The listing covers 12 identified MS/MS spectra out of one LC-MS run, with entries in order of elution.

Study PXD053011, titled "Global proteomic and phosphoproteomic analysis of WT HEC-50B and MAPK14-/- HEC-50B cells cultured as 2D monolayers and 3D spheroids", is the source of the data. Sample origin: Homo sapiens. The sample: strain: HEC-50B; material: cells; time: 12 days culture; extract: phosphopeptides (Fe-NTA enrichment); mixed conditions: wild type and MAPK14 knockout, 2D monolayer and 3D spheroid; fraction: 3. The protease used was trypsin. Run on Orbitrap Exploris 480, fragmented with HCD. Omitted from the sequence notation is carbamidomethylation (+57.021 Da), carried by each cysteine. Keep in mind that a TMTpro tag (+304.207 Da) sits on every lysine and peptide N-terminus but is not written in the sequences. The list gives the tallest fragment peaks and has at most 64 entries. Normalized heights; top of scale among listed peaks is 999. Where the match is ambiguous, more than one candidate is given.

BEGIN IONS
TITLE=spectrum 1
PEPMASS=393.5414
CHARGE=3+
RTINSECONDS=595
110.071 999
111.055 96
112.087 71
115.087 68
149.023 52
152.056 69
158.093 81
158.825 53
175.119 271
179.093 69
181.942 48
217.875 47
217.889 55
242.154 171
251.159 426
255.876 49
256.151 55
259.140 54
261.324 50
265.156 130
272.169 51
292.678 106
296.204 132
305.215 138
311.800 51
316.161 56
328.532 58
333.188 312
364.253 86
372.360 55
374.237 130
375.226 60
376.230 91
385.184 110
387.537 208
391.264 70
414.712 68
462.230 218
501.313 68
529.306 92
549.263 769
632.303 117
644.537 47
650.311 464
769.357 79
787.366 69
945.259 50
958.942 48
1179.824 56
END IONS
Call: SHTSEGTR
Estimated confidence: 0.99
Identified fragments: 110.071 -> imm H; 549.263 -> y5; 650.311 -> y6; 333.188 -> y3; 175.119 -> y1; 462.230 -> y4; 387.537 -> prec-H2O+++; 305.215 -> whole tag; 265.156 -> b2++; 632.303 -> y6-H2O; 385.184 -> y7-H2O++; 529.306 -> b2; 364.253 -> a1; 158.093 -> y1-NH3; 769.357 -> y7-H2O; 112.087 -> imm R-NH3; 787.366 -> y7; 414.712 -> b5-H2O++; 501.313 -> a2; 316.161 -> y3-NH3; 256.151 -> b2-H2O++; 259.140 -> y2-NH3

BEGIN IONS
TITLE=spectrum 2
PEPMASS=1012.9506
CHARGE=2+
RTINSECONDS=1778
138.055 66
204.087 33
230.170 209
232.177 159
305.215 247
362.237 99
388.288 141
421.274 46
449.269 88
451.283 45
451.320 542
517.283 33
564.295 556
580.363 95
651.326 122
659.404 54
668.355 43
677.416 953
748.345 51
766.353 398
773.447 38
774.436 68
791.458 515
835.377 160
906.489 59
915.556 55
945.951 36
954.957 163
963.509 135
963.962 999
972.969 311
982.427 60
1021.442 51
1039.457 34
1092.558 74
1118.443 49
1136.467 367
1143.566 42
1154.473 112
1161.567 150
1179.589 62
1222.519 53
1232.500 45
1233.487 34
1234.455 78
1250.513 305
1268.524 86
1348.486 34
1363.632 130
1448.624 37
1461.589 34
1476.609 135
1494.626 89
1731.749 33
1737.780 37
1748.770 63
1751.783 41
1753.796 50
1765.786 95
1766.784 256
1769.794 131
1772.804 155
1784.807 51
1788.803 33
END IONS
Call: GSDSDS(ph)EGDNPEK
Estimated confidence: 0.99
Identified fragments: 963.962 -> prec-H3PO4++; 677.416 -> y3; 564.295 -> b3; 451.320 -> y1; 791.458 -> y4; 766.353 -> b5; 1136.467 -> b9-H3PO4; 1250.513 -> b10-H3PO4; 305.215 -> whole tag; 835.377 -> b6-H3PO4; 1161.567 -> y8-H3PO4; 963.509 -> y6; 1476.609 -> b12-H3PO4; 1363.632 -> y10-H3PO4; 651.326 -> b4; 362.237 -> b1; 580.363 -> y2; 449.269 -> b2; 1234.455 -> b9; 1092.558 -> y7; 774.436 -> y4-NH3; 906.489 -> y5; 659.404 -> y3-H2O; 748.345 -> b5-H2O; 1021.442 -> b8-H3PO4; 421.274 -> a2; 773.447 -> y4-H2O; 1348.486 -> b10

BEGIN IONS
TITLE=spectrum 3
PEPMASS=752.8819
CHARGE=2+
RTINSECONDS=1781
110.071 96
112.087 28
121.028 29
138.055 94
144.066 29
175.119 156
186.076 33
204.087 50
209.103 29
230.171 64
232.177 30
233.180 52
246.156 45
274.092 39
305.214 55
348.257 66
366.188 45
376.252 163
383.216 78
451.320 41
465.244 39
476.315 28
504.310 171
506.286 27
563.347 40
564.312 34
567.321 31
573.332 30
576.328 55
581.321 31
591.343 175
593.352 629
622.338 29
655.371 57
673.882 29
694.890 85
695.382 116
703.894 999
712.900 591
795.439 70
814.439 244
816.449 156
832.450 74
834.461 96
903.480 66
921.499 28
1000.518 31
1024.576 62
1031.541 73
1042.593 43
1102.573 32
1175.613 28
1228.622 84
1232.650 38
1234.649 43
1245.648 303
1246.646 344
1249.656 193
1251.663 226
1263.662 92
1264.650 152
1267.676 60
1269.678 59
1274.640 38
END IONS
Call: AQSPGS(ph)PLHAR
Estimated confidence: 0.98
Identified fragments: 703.894 -> prec-H3PO4++; 593.352 -> y5; 814.439 -> b6-H3PO4; 591.343 -> b3; 504.310 -> b2; 376.252 -> b1; 816.449 -> y8-H3PO4; 175.119 -> y1; 110.071 -> imm H; 383.216 -> y3; 1031.541 -> y10-H3PO4; 903.480 -> y9-H3PO4; 348.257 -> a1; 1024.576 -> b8-H3PO4; 305.214 -> whole tag; 576.328 -> y5-NH3; 246.156 -> y2; 366.188 -> y3-NH3; 563.347 -> a3; 581.321 -> b9-H3PO4++; 573.332 -> b3-H2O; 209.103 -> internal HA; 476.315 -> a2; 112.087 -> imm R-NH3

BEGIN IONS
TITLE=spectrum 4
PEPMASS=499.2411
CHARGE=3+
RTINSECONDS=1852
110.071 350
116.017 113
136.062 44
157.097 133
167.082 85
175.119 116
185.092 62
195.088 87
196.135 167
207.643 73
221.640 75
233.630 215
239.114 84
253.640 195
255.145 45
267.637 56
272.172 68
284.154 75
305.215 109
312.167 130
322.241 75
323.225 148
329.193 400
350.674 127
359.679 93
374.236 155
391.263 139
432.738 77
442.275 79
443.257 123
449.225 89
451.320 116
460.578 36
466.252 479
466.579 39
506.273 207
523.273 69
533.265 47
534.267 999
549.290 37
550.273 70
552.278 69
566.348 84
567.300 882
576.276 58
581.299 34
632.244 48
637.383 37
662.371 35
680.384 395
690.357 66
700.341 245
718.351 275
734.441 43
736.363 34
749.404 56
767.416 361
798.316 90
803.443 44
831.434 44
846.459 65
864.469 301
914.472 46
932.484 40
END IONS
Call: S(ph)CPSITHGPR
Estimated confidence: 0.99
Identified fragments: 534.267 -> b2-H3PO4; 567.300 -> y5; 466.252 -> y4; 329.193 -> y3; 680.384 -> y6; 767.416 -> y7; 110.071 -> imm H; 864.469 -> y8; 718.351 -> b4-H3PO4; 233.630 -> y4++; 157.097 -> internal PS-CO; 312.167 -> y3-NH3; 175.119 -> y1; 305.215 -> whole tag; 798.316 -> b4-H2O; 449.225 -> y4-NH3; 195.088 -> internal HG; 167.082 -> internal PS-H2O; 239.114 -> internal TH; 432.738 -> y8++; 284.154 -> y5++; 550.273 -> y5-NH3; 272.172 -> y2; 846.459 -> y8-H2O; 185.092 -> internal PS; 749.404 -> y7-H2O; 632.244 -> b2; 255.145 -> y2-NH3; 831.434 -> b5-H3PO4; 932.484 -> b6-H3PO4; 466.579 -> prec-H3PO4+++; 549.290 -> y5-H2O; 662.371 -> y6-H2O

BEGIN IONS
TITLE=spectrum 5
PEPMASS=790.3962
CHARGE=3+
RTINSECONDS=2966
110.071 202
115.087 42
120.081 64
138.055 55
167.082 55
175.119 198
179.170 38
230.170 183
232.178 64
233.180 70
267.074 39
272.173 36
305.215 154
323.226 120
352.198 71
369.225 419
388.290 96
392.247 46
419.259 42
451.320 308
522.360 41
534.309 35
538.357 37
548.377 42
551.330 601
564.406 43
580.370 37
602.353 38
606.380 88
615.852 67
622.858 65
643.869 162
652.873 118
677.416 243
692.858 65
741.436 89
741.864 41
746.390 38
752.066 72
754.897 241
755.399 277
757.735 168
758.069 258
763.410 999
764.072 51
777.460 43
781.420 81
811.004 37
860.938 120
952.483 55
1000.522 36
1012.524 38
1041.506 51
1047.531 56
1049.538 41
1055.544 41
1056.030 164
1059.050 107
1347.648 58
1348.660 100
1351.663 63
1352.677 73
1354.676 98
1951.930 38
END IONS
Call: NSKYEYDPDIS(ph)PPR
Estimated confidence: 0.99
Identified fragments: 763.410 -> y7-H3PO4; 551.330 -> b4++; 369.225 -> y3; 755.399 -> b7++ isotope; 758.069 -> prec-H3PO4+++ isotope; 754.897 -> b7++; 175.119 -> y1; 757.735 -> prec-H3PO4+++; 305.215 -> whole tag; 860.938 -> b9++; 352.198 -> y3-NH3; 615.852 -> b5++; 1041.506 -> y9-H3PO4; 419.259 -> b1; 746.390 -> b7-NH3++; 1000.522 -> b12-H3PO4++; 272.173 -> y2

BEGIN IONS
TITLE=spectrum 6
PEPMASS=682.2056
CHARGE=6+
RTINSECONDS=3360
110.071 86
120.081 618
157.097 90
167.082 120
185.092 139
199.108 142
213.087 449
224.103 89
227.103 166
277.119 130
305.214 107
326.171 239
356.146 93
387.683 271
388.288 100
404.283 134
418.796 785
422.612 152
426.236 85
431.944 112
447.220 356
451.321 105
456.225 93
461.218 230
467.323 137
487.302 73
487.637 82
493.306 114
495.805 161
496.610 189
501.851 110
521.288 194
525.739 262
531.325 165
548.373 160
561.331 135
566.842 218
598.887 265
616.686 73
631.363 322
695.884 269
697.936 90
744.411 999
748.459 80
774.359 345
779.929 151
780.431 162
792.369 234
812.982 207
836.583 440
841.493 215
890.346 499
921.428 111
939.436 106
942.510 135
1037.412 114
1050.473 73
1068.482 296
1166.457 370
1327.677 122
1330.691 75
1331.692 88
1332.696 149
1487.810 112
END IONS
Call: VKPPPS(ph)PTTEGPSLQPDLAPEEAAGTQRPK
Estimated confidence: 0.98
Identified fragments: 744.411 -> y11++; 418.796 -> b2++; 213.087 -> internal PD; 836.583 -> b2; 631.363 -> y9++; 695.884 -> y10++; 598.887 -> b6-H3PO4++; 326.171 -> internal PDL; 566.842 -> y8++; 841.493 -> b11-H3PO4++; 812.982 -> b10-H3PO4++; 496.610 -> y11+++; 227.103 -> internal PE; 531.325 -> y7++; 780.431 -> y12++ isotope; 495.805 -> y6++; 548.373 -> y2; 779.929 -> y12++; 199.108 -> internal PT; 185.092 -> internal PS; 467.323 -> b3++; 942.510 -> y15++; 404.283 -> b1; 167.082 -> internal PS-H2O; 1487.810 -> y11; 305.214 -> whole tag; 451.321 -> y1; 356.146 -> internal PEE; 157.097 -> internal PS-CO; 697.936 -> b8-H3PO4++; 426.236 -> internal PSLQ; 748.459 -> b9-H3PO4++

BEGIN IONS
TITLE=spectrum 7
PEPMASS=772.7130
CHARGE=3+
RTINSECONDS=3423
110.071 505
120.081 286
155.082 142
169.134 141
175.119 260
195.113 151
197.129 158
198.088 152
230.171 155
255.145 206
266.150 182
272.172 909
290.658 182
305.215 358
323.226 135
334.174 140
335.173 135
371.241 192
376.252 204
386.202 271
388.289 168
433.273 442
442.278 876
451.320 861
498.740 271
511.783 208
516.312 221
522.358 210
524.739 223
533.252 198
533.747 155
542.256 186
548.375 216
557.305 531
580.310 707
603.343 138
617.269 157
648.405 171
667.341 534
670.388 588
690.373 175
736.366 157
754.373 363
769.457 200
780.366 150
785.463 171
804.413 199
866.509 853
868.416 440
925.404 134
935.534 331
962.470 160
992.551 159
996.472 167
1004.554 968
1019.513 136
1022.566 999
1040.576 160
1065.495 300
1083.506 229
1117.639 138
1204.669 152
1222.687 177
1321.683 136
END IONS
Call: AGM(ox)SSNQSISS(ph)PVLDAVPR
Estimated confidence: 0.95
Identified fragments: 1022.566 -> y10-H3PO4; 272.172 -> y2; 442.278 -> y4; 866.509 -> y8; 580.310 -> b3; 670.388 -> y6; 667.341 -> b4; 557.305 -> y5; 433.273 -> b2; 868.416 -> b6; 754.373 -> b5; 305.215 -> whole tag; 935.534 -> y9-H3PO4; 1065.495 -> b8-H2O; 175.119 -> y1; 1083.506 -> b8; 516.312 -> b3-CH4SO; 511.783 -> y10-H3PO4++; 255.145 -> y2-NH3; 376.252 -> b1; 769.457 -> y7; 804.413 -> b6-CH4SO; 371.241 -> y3; 1222.687 -> y12-H3PO4; 690.373 -> b5-CH4SO; 996.472 -> b7; 197.129 -> internal PV; 736.366 -> b5-H2O; 169.134 -> internal PV-CO; 603.343 -> b4-CH4SO; 1019.513 -> b8-CH4SO

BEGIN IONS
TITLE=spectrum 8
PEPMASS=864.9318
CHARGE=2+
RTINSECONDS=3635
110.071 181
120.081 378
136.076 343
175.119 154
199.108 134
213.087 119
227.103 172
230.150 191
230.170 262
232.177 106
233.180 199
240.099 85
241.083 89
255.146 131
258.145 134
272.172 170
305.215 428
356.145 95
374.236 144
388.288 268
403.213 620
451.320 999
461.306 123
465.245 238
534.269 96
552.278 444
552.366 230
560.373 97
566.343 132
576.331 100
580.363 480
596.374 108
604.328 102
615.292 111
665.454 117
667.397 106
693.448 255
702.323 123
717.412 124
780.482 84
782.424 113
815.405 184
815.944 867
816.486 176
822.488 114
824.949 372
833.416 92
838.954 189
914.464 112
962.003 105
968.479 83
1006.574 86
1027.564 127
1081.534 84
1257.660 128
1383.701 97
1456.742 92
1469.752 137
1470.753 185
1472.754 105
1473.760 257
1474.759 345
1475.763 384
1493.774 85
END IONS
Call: S(ph)TELVLSPDMPR
Estimated confidence: 0.99
Identified fragments: 815.944 -> prec-H3PO4++; 403.213 -> y3; 305.215 -> whole tag; 815.405 -> y7; 816.486 -> b5-H3PO4; 272.172 -> y2; 175.119 -> y1; 255.146 -> y2-NH3; 1257.660 -> y11; 1027.564 -> y9; 717.412 -> b4-H3PO4; 702.323 -> y6; 914.464 -> b5; 615.292 -> y5; 604.328 -> b3-H3PO4

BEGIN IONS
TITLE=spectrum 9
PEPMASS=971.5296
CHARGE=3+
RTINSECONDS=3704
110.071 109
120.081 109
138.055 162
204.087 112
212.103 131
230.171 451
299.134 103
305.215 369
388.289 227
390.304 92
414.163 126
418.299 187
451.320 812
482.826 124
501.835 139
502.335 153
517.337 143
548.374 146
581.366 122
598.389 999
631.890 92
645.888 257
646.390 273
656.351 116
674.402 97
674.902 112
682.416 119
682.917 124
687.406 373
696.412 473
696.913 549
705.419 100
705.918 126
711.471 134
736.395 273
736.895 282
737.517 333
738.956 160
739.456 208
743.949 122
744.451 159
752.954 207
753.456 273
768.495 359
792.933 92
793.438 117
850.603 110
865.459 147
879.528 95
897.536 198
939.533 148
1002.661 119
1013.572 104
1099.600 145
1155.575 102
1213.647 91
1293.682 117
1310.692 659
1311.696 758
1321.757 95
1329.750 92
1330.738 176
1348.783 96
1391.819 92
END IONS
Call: LKNS(ph)QETIPNSDEGIFK
Estimated confidence: 0.99
Identified fragments: 598.389 -> y2; 451.320 -> y1; 1311.696 -> y9 isotope; 1310.692 -> y9; 696.913 -> b7-H3PO4++ isotope; 696.412 -> b7-H3PO4++; 305.215 -> whole tag; 768.495 -> y4; 736.895 -> b7-H2O++ isotope; 753.456 -> b8-H3PO4++ isotope; 736.395 -> b7-H2O++; 646.390 -> b6-H3PO4++ isotope; 645.888 -> b6-H3PO4++; 752.954 -> b8-H3PO4++; 897.536 -> y5; 418.299 -> b1; 1099.600 -> y7; 517.337 -> b4-H3PO4++; 711.471 -> y3; 212.103 -> internal PN; 414.163 -> internal PNSD; 482.826 -> b3++; 581.366 -> y2-NH3; 793.438 -> b8-H2O++ isotope; 850.603 -> b2; 120.081 -> imm F; 299.134 -> internal PNS; 879.528 -> y5-H2O; 1391.819 -> b7-H3PO4; 792.933 -> b8-H2O++; 390.304 -> a1; 1213.647 -> y8

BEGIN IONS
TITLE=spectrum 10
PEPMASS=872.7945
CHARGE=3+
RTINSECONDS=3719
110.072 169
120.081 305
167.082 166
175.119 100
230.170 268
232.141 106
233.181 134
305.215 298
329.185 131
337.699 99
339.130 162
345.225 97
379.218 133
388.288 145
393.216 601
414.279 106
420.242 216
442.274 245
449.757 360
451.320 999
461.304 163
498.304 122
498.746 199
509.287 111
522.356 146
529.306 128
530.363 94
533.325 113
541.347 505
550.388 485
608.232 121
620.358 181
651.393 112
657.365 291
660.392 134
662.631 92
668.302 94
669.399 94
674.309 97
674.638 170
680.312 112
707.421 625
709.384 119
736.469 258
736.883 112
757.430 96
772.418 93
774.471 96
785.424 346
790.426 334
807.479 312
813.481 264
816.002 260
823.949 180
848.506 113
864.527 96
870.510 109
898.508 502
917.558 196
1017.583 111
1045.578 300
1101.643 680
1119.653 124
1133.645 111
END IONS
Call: DLSTS(ph)PKPSPIPS(ph)PVLGR
Estimated confidence: 0.85
Alternatives: DLST(ph)SPKPSPIPS(ph)PVLGR, probability 0.15
Identified fragments, assuming the first: 1101.643 -> y11-H3PO4; 707.421 -> y7-H3PO4; 541.347 -> y5; 790.426 -> b5-H3PO4; 305.215 -> whole tag; 816.002 -> y13-H3PO4++; 420.242 -> b1; 917.558 -> y9-H3PO4; 620.358 -> b3; 660.392 -> b7-H3PO4++; 709.384 -> b7++; 533.325 -> b2; 232.141 -> y2; 175.119 -> y1; 345.225 -> y3

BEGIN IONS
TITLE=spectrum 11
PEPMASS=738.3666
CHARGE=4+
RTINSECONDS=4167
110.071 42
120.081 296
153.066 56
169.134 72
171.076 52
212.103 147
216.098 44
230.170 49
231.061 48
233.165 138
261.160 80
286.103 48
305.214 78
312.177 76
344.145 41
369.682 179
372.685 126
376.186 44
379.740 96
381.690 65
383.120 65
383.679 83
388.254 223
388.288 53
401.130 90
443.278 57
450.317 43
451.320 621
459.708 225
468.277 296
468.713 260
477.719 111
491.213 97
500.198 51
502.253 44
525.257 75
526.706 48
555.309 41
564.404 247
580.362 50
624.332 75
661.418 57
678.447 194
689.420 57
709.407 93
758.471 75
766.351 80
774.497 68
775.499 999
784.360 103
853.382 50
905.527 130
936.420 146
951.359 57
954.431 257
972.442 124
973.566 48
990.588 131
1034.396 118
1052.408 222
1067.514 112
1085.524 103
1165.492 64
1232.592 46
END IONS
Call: YSS(ph)CSTIFLDDSTVSQPNLK
Estimated confidence: 0.90
Identified fragments: 775.499 -> y4; 451.320 -> y1; 468.277 -> b1; 120.081 -> imm F; 564.404 -> y2; 388.254 -> y4++; 1052.408 -> b6-H2O; 678.447 -> y3; 212.103 -> internal PN; 233.165 -> internal IF-CO; 990.588 -> y6; 972.442 -> b6-H3PO4; 784.360 -> b4-H3PO4; 1085.524 -> b7-H3PO4; 491.213 -> internal FLDD; 379.740 -> y4-NH3++; 261.160 -> internal IF; 305.214 -> whole tag; 758.471 -> y4-NH3; 624.332 -> b3-H3PO4; 1165.492 -> b7-H2O; 951.359 -> b5-H2O; 661.418 -> y3-NH3; 973.566 -> y6-NH3; 231.061 -> internal DD; 1232.592 -> b8-H3PO4; 376.186 -> internal FLD; 216.098 -> internal SQ; 344.145 -> internal LDD; 555.309 -> b2

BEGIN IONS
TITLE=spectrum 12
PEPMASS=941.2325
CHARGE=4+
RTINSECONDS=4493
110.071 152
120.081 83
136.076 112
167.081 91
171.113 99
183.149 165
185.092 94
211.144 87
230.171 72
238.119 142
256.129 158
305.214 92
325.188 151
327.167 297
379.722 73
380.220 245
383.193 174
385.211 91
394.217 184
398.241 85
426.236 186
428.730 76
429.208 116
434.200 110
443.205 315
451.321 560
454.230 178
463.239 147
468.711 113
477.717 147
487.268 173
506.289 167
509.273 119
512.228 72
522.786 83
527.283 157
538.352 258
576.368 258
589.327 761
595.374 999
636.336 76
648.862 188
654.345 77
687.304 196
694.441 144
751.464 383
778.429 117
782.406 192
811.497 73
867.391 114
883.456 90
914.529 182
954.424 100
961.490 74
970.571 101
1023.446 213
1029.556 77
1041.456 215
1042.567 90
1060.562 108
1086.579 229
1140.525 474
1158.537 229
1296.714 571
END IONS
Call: SNT(ph)PTSSVPSAAVTPLNESLQPLGDYGVGSK
Estimated confidence: 0.90
Identified fragments: 595.374 -> y3; 589.327 -> b3-H3PO4; 1296.714 -> y10; 451.321 -> y1; 1140.525 -> b8-H2O; 751.464 -> y5; 327.167 -> internal PSAA; 538.352 -> y2; 1086.579 -> y8; 1158.537 -> b8; 1041.456 -> b7-H2O; 687.304 -> b3; 648.862 -> y10++; 426.236 -> internal TPLN; 914.529 -> y6; 454.230 -> internal PLNE; 383.193 -> internal PLGD; 506.289 -> b2; 183.149 -> internal PL-CO; 256.129 -> internal PSA; 527.283 -> internal PSAAVT; 325.188 -> internal PLN; 694.441 -> y4; 238.119 -> internal PSA-H2O; 867.391 -> b5-H2O; 136.076 -> imm Y; 1060.562 -> b8-H3PO4; 954.424 -> b6-H2O; 171.113 -> internal AV; 185.092 -> internal PS; 305.214 -> whole tag; 167.081 -> internal PS-H2O; 211.144 -> internal PL; 1029.556 -> y7; 654.345 -> internal PLNESL; 961.490 -> b7-H3PO4